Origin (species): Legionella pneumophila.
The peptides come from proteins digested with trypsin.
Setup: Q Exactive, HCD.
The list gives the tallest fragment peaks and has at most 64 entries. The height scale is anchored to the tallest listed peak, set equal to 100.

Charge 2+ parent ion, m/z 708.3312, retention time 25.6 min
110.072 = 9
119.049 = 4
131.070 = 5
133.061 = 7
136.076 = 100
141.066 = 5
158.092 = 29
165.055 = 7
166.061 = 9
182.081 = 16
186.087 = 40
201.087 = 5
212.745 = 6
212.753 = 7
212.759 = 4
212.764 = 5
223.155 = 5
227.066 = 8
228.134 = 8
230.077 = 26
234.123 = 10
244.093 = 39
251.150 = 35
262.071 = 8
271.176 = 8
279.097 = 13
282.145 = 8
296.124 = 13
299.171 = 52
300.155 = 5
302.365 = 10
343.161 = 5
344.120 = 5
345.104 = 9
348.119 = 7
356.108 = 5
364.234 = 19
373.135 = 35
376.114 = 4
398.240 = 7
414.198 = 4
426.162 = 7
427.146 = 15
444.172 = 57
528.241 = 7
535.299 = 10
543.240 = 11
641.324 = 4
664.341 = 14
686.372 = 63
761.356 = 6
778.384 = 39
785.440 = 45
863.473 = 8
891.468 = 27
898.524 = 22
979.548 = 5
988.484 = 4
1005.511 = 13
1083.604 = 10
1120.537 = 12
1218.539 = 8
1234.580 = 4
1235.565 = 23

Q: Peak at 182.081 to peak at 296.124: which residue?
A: For a gap of 114.043, the match is asparagine (N), with residue mass 114.043.

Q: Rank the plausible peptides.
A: IHIGNENLNDNY
Probability: 99%

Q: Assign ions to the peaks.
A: 136.076 Imm-Y, 778.384 b7, 251.150 b2, 891.468 b8, 364.234 b3, 182.081 y1, 664.341 b6, 279.097 y2-NH3, 296.124 y2, 1005.511 b9, 1120.537 b10, 535.299 b5, 110.072 Imm-H, 863.473 a8, 761.356 b7-NH3, 344.120 internal NDN, 343.161 internal LND, 223.155 a2, 1234.580 b11, 414.198 internal IGNE, 988.484 b9-NH3

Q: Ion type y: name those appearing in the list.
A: y1 and y2.

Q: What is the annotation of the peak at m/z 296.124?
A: The ion y2 accounts for m/z 296.124: the last 2 residues (NY), charge 1+.